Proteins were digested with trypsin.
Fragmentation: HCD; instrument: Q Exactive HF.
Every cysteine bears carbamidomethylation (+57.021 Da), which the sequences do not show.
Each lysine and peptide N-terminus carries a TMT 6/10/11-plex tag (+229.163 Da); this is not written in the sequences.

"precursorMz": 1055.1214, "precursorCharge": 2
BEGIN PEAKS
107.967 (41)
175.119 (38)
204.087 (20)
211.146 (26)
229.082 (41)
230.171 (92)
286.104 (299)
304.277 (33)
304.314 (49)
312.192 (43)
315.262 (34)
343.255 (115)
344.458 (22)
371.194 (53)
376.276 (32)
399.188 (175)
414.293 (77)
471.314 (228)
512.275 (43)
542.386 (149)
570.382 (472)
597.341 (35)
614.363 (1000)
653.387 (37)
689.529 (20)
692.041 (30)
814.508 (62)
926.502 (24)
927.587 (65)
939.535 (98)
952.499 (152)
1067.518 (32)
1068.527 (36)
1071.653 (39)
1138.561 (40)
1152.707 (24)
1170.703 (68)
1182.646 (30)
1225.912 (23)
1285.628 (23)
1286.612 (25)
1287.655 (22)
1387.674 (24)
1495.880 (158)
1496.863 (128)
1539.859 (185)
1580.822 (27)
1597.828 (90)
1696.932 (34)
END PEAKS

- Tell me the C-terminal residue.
  Arginine [R].

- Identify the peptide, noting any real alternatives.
    LAGVPFLGSVPLDPQLTR	99%

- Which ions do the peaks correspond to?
  y(1) at 175.119 | y(5) at 614.363 | y(8) at 939.535 | y(11) at 1182.646 | y(14) at 1539.859 | b(1) at 343.255 | b(2) at 414.293 | b(3) at 471.314 | b(4) at 570.382 | b(6) at 814.508 | b(7) at 927.587 | b(9) at 1071.653 | b(10) at 1170.703 | b(13) at 1495.880 | y(5)-NH3 at 597.341 | b(10)-H2O at 1152.707 | a(1) at 315.262 | a(4) at 542.386 | internal-PL at 211.146 | cleaved tag at 230.171

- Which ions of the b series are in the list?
  b1, b2, b3, b4, b6, b7, b9, b10 and b13.

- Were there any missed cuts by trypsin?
  It has none.